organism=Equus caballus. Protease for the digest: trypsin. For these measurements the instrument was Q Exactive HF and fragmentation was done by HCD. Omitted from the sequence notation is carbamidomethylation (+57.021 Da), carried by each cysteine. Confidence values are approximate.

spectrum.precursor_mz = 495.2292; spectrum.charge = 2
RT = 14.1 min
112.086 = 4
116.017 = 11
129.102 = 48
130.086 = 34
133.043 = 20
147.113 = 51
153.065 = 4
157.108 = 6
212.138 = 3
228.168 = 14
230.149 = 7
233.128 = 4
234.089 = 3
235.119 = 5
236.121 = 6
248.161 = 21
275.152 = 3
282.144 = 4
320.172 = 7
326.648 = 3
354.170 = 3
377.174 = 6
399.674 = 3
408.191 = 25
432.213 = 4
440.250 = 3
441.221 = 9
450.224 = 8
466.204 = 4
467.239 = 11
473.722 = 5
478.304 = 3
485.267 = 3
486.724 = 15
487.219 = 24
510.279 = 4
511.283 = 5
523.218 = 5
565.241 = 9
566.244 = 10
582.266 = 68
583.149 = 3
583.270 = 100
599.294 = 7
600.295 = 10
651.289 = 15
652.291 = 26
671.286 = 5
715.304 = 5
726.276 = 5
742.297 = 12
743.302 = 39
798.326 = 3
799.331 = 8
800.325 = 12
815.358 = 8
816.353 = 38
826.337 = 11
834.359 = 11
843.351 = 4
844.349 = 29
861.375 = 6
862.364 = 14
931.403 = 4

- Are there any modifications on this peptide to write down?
  No modifications to list.

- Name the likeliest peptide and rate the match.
  RYFDCTK [99%]

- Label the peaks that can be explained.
  147.11 = y1 | 248.16 = y2 | 408.19 = y3 | 523.22 = y4 | 320.17 = b2 | 467.24 = b3 | 582.27 = b4 | 742.30 = b5 | 843.35 = b6 | 129.10 = y1-H2O | 130.09 = y1-NH3 | 230.15 = y2-H2O | 565.24 = b4-NH3 | 112.09 = immonium R-NH3 | 133.04 = immonium C(cam)

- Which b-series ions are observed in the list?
  b2, b3, b4, b5 and b6.

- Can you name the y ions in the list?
  y1, y2, y3 and y4.

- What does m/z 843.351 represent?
  m/z 843.351: b6, the first 6 residues (RYFDCT), charge 1+.

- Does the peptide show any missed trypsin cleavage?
  1, after R1.